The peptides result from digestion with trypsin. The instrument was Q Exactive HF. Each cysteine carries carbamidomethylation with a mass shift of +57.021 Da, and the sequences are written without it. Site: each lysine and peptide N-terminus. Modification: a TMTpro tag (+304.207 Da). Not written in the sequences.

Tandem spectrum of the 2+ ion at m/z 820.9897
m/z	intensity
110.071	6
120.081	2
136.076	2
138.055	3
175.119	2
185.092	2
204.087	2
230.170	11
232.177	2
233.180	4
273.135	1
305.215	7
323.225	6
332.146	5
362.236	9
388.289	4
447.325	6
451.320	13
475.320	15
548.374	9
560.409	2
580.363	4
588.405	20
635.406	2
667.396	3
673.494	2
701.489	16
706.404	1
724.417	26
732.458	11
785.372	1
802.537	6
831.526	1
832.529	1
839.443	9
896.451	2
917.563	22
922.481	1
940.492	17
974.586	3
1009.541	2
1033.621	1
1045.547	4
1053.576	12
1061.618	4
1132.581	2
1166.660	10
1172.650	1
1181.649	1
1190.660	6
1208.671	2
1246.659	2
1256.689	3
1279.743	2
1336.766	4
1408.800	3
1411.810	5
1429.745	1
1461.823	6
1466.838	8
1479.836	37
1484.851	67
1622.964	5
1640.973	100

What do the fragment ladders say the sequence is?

The 2+ precursor ion, m/z 820.9897, has neutral mass 1639.965 Da.

The y ions, taken from the C-terminus, build up from water plus a proton (19.018):
y1 451.320: +432.302 = K(+304.21)
y2 580.363: +129.043 = E
y3 667.396: +87.033 = S
y4 724.417: +57.021 = G
y5 839.443: +115.026 = D
y6 940.492: +101.049 = T
y7 1053.576: +113.084 = L/I
y8 1166.660: +113.084 = L/I
y9 1279.743: +113.083 = L/I
End of the y ladder to MH+: 361.23 = G with the terminal +304.21

For the b series, read from the N-terminus and start from a proton (1.007):
b1 362.236: +361.229 = G with the terminal +304.21
b2 475.320: +113.084 = L/I
b3 588.405: +113.085 = L/I
b4 701.489: +113.084 = L/I
b5 802.537: +101.048 = T
b6 917.563: +115.026 = D
b7 974.586: +57.023 = G
b8 1061.618: +87.032 = S
b9 1190.660: +129.042 = E
Step from the final b ion to the whole peptide (MH+ - H2O): 432.30 = K(+304.21)

Spectrum assigned to GILLTDGSEK (calc. 1639.964 Da). Note that the steps do not separate L from I.

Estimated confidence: confident, 99%
Peak labels: tag ion at 305.215 | b1 at 362.236 | a2 at 447.325 | y1 at 451.320 | b2 at 475.320 | a3 at 560.409 | y2 at 580.363 | b3 at 588.405 | y3 at 667.396 | a4 at 673.494 | b4 at 701.489 | y4-18 at 706.404 | y4 at 724.417 | b5 at 802.537 | y5 at 839.443 | b6 at 917.563 | y6-18 at 922.481 | y6 at 940.492 | b7 at 974.586 | a8 at 1033.621 | y7 at 1053.576 | b8 at 1061.618 | y8 at 1166.660 | b9-18 at 1172.650 | b9 at 1190.660 | y9 at 1279.743 | prec at 1640.973